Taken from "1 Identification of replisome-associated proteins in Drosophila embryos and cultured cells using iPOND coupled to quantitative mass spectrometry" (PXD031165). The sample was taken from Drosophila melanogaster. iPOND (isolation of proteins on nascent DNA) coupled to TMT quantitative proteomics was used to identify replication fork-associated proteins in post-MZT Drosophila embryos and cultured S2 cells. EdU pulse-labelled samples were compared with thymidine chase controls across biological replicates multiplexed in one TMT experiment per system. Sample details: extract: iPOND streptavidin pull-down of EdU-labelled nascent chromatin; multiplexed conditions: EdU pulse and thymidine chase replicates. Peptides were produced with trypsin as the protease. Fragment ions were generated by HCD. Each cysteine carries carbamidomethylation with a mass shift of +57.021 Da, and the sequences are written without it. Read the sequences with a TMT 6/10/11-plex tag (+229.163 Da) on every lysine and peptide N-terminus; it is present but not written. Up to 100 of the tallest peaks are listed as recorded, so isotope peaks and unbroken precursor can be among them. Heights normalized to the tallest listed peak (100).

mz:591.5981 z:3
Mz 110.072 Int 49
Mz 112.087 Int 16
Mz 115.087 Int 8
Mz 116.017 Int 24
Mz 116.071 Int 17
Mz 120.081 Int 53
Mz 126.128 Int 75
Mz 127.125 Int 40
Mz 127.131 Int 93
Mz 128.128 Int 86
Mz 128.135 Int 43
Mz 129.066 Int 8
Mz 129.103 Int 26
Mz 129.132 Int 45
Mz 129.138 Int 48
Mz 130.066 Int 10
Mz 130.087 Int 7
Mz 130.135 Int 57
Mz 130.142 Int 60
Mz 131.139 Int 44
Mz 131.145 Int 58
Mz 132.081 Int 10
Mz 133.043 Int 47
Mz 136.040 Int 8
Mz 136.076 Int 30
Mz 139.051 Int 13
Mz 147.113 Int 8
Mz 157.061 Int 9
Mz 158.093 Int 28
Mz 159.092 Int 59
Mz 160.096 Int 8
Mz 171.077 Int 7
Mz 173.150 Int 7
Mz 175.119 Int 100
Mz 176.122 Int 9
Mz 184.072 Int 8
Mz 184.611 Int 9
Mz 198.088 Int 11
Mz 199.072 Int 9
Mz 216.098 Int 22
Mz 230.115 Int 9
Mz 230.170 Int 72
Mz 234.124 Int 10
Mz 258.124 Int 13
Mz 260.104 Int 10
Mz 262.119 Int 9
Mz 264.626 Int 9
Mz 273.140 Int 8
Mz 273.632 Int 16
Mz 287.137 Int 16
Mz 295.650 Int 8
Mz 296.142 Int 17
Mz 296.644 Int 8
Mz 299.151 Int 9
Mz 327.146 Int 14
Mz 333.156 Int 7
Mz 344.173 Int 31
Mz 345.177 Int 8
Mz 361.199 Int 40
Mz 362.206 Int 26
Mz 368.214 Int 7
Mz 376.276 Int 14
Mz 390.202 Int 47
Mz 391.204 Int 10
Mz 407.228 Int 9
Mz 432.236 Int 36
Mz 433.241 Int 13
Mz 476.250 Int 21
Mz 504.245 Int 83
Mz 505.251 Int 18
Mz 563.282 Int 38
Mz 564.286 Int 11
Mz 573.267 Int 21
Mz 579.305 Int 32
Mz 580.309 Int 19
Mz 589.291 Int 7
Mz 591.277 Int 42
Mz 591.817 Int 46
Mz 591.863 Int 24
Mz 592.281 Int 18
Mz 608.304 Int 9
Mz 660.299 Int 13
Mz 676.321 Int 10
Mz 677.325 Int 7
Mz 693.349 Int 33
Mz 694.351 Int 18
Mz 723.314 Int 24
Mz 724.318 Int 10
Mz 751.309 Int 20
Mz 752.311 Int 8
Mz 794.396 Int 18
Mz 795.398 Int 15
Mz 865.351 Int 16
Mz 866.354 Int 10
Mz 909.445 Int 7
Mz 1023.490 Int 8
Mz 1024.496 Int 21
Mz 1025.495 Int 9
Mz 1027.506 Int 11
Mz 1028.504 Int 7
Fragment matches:
112.087	imm. R-NH3
120.081	imm. F
126.128	reporter
127.125	reporter
127.131	reporter
128.128	reporter
128.135	reporter
129.132	reporter
129.138	reporter
130.135	reporter
130.142	reporter
131.139	reporter
131.145	reporter
133.043	imm. C(cam)
158.093	y1-NH3
159.092	imm. W
160.096	imm. W iso1
175.119	y1
176.122	y1 iso1
198.088	int NT-H2O
216.098	int NT
230.170	tag ion
234.124	int NF-CO
258.124	int AW
262.119	int NF
333.156	int NFA
344.173	y2-NH3
345.177	y2-NH3 iso1
361.199	y2
390.202	b1
391.204	b1 iso1
432.236	y3
433.241	y3 iso1
476.250	a2
504.245	b2
505.251	b2 iso1
563.282	a3
564.286	a3 iso1
573.267	b3-H2O
579.305	y4
580.309	y4 iso1
676.321	y5-NH3
677.325	y5-NH3 iso1
693.349	y5
694.351	y5 iso1
723.314	a4
724.318	a4 iso1
751.309	b4
752.311	b4 iso1
794.396	y6
795.398	y6 iso1
865.351	b5
866.354	b5 iso1
Candidates:
1. CNSCNNTNFAWR - confident
Modifications: only the fixed ones
Formula: C70[13C]4H110N23[15N]O23S2
Calculated monoisotopic mass: 1771.7722 Da
Precursor mass error: +0.2 ppm
Share of listed intensity explained: 72%
From protein: RNA-binding protein cabeza (caz, Q27294)
Residues whose order the peaks leave open: S3-C4